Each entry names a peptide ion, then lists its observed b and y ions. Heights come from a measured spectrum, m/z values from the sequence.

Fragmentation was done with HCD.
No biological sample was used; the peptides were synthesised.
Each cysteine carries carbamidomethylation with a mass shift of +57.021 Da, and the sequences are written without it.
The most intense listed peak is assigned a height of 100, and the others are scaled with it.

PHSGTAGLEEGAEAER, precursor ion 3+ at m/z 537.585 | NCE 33
175.119 17 y1+
235.119 12 b2+
276.132 1 b6++
288.143 2 y5++
304.162 8 y2+
304.643 6 b7++
316.654 2 y6++
322.151 2 b3+
361.185 6 b8++
375.199 38 y3+
379.172 1 b4+
425.706 9 b9++
480.220 3 b5+
490.228 5 b10++
504.241 40 y4+
518.738 5 b11++
551.257 8 b6+
554.257 1 b12++
575.278 22 y5+
608.279 76 b7+
632.300 100 y6+
721.363 44 b8+
761.342 59 y7+
850.405 21 b9+
890.385 28 y8+
979.448 3 b10+
1036.469 3 b11+

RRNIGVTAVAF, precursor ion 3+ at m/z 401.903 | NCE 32
166.086 81 y1+
214.130 1 b3++
237.123 15 y2+
299.183 2 b5++
313.210 2 b2+
348.717 4 b6++
399.241 49 b7++
434.759 100 b8++
484.293 51 b9++
519.812 10 b10++
597.358 1 b5+
696.426 2 b6+
797.474 2 b7+
868.511 16 b8+
967.580 2 b9+

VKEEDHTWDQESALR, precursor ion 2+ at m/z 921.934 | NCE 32
175.119 36 y1+
228.171 17 b2+
357.213 22 b3+
359.240 8 y3+
446.272 29 y4+
575.315 12 y5+
601.283 31 b5+
621.797 16 y10++
703.373 82 y6+
738.342 36 b6+
743.831 11 y12++
808.353 59 y13++
818.400 47 y7+
839.389 17 b7+
872.400 37 y14++
1004.480 81 y8+
1025.469 9 b8+
1105.527 100 y9+
1140.496 20 b9+
1242.586 85 y10+
1357.613 48 y11+
1486.656 26 y12+
1615.698 22 y13+

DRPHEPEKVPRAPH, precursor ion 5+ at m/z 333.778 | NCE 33
156.077 44 y1+
193.112 1 y5+++
240.638 4 y4++
253.130 9 y2+
253.627 24 b4++
268.833 1 y7+++
272.135 13 b2+
289.164 100 y5++
318.148 30 b5++
324.167 3 y3+
338.698 14 y6++
344.198 5 y9+++
363.521 1 b9+++
366.675 28 b6++
369.188 2 b3+
402.746 2 y7++
431.196 6 b7++
432.898 1 y11+++
467.267 1 y8++
480.268 6 y4+
495.244 1 b8++
506.247 32 b4+
515.793 1 y9++
577.320 38 y5+
580.315 1 y10++
635.290 23 b5+
676.389 4 y6+
804.484 1 y7+
861.385 2 b7+
933.526 1 y8+

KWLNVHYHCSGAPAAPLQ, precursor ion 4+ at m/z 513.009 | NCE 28
147.076 85 y1+
260.160 10 y2+
357.213 25 y3+
428.250 2 y4+
442.545 1 b10+++
461.552 7 b11+++
485.231 22 b12+++
517.582 13 b13+++
539.783 1 b8++
541.256 47 y15+++
541.261 47 b14+++
564.940 24 b15+++
596.340 4 y6+
597.291 2 b16+++
619.798 1 b9++
634.986 1 b17+++
663.314 3 b10++
691.825 8 b11++
727.343 95 b12++
775.870 2 b13++
778.436 2 b6+
811.381 73 y15++
811.388 73 b14++
846.907 100 b15++

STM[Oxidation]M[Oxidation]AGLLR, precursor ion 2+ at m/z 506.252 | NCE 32
175.119 27 y1+
189.087 24 b2+
288.203 20 y2+
336.122 14 b3+
338.694 7 y6++
401.287 10 y3+
412.212 52 y7++
458.309 87 y4+
462.736 20 y8++
483.158 4 b4+
529.346 100 y5+
554.195 2 b5+
611.216 1 b6+
676.381 81 y6+
823.416 31 y7+

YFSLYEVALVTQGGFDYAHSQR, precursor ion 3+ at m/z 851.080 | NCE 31
175.119 16 y1+
303.178 4 y2+
311.139 42 b2+
390.210 19 y3+
398.171 29 b3+
527.268 18 y4+
598.306 20 y5+
683.810 30 y12++
733.345 25 y13++
761.369 35 y6+
789.887 18 y14++
825.405 23 y15++
874.939 17 y16++
876.396 17 y7+
939.461 13 y17++
1020.992 21 y18++
1023.464 13 y8+
1080.486 17 y9+
1121.050 19 y20++
1137.507 80 y10+
1265.566 27 y11+
1366.613 100 y12+
1465.682 37 y13+
1578.766 8 y14+
1649.803 13 y15+

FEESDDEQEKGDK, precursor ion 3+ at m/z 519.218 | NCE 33
147.113 32 y1+
262.140 12 y2+
277.118 91 b2+
319.161 56 y3+
352.682 3 y6++
406.161 6 b3+
417.204 16 y7++
447.256 35 y4+
474.717 42 y8++
532.231 32 y9++
575.747 92 y10++
640.268 100 y11++
704.357 21 y6+
704.789 43 y12++
705.271 21 b12++
723.247 3 b6+
833.400 16 y7+
948.427 19 y8+
1063.454 19 y9+
1150.486 16 y10+

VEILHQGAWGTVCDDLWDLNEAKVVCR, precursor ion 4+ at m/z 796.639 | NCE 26
175.119 11 y1+
229.118 31 b2+
335.150 8 y2+
342.202 10 b3+
434.218 13 y3+
533.286 17 y4+
544.798 9 y9++
546.285 11 b10++
592.345 8 b5+
596.809 8 b11++
602.311 18 y10++
631.626 6 y15+++
661.381 7 y5+
695.351 33 y11++
720.404 6 b6+
732.419 11 y6+
751.893 26 y12++
809.406 29 y13++
848.462 32 b8+
866.920 40 y14++
946.935 100 y15++
975.504 29 y8+
996.469 25 y16++
1034.542 15 b9+
1075.504 18 y18++
1088.588 16 y9+
1091.563 10 b10+
1192.611 8 b11+
1203.615 10 y10+

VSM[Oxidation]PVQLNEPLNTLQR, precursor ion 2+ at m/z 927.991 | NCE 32
175.119 14 y1+
187.108 1 b2+
303.178 7 y2+
334.143 11 b3+
416.262 7 y3+
431.196 8 b4+
517.309 8 y4+
530.264 7 b5+
631.352 9 y5+
658.323 3 b6+
663.362 3 y11++
744.436 2 y6+
761.423 17 y13++
771.407 3 b7+
834.941 2 y14++
841.489 100 y7+
970.532 29 y8+
1014.492 2 b9+
1084.575 81 y9+
1197.659 69 y10+
1325.717 61 y11+
1424.786 11 y12+
1521.838 80 y13+

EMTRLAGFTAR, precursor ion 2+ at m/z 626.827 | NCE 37
175.119 100 y1+
246.156 10 y2+
261.090 16 b2+
347.204 7 y3+
362.138 2 b3+
446.262 5 y8++
494.272 7 y4+
496.785 10 y9++
518.239 17 b4+
551.294 43 y5+
562.306 37 y10++
622.331 75 y6+
631.323 4 b5+
702.360 9 b6+
735.415 66 y7+
759.382 23 b7+
906.450 23 b8+
1007.498 15 b9+
1078.535 12 b10+

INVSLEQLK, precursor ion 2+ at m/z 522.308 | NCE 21
147.113 5 y1+
228.134 100 b2+
260.197 3 y2+
327.203 32 b3+
359.211 1 y6++
388.255 4 y3+
408.745 5 y7++
414.235 5 b4+
465.766 6 y8++
517.298 16 y4+
527.319 2 b5+
630.382 21 y5+
656.361 1 b6+
717.414 69 y6+
784.420 1 b7+
816.483 63 y7+
897.504 2 b8+
930.525 19 y8+